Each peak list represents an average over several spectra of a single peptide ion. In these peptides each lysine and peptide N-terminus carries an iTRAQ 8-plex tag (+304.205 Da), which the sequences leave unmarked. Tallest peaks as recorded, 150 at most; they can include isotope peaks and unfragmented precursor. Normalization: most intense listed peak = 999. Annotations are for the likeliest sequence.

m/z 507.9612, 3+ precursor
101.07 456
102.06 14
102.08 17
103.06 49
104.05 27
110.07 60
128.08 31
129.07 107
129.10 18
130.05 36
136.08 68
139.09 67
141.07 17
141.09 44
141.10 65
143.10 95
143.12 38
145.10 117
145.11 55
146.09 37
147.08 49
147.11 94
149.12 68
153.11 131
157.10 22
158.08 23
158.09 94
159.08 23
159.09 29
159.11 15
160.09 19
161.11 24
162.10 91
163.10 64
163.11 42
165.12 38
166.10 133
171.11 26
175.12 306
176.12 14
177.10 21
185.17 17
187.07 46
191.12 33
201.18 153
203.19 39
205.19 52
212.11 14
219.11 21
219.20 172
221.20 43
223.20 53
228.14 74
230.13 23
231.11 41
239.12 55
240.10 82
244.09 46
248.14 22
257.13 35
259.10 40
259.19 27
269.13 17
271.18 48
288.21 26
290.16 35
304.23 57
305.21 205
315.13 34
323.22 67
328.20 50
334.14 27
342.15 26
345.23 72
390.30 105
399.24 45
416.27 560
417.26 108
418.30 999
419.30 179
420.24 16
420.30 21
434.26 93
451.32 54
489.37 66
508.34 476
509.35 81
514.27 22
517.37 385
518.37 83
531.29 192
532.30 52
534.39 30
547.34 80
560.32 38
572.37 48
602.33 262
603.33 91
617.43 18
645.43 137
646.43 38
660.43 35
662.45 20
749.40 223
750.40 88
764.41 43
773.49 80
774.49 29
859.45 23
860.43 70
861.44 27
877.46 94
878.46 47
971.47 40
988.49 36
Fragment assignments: {"175.12": "y1 +R", "288.21": "y2 +I", "345.23": "y3 +G", "416.27": "y4 +A", "531.29": "y5 +D", "602.33": "y6 +A", "749.40": "y7 +F", "877.46": "y8 +Q", "418.30": "b1 +L", "517.37": "b2 +V", "645.43": "b3 +Q", "773.49": "b4 +Q", "158.09": "y1-NH3", "271.18": "y2-NH3", "328.20": "y3-NH3", "399.24": "y4-NH3", "514.27": "y5-NH3", "859.45": "y8-H2O", "860.43": "y8-NH3", "988.49": "y9-NH3", "390.30": "a1", "489.37": "a2", "617.43": "a3", "129.07": "internal-AG", "143.12": "internal-GI-CO", "159.08": "internal-AD-CO", "171.11": "internal-GI", "187.07": "internal-AD", "191.12": "internal-FA-CO", "219.11": "internal-FA", "228.14": "internal-VQ", "244.09": "internal-DAG", "257.13": "internal-QQ", "315.13": "internal-ADAG", "334.14": "internal-FAD", "101.07": "imm. Q", "305.21": "intact tag", "102.08": "imm. Q+i", "159.09": "y1-NH3+i", "176.12": "y1+i", "417.26": "y4+i", "419.30": "b1+i", "420.30": "b1+2i", "518.37": "b2+i", "532.30": "y5+i", "603.33": "y6+i", "646.43": "b3+i", "750.40": "y7+i", "774.49": "b4+i", "861.44": "y8-NH3+i", "878.46": "y8+i"}
Suggested sequence: LVQQFADAGIR
Confidence: secure, 99%
Formula: C61[13C]7H112N19[15N]O19
Theoretical neutral mass: 1520.8618 Da
Backbone bonds with an ion: 10 of 10
Residues the ladder does not order: none

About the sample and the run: The sample derives from Escherichia coli. Spectra were acquired by HCD fragmentation.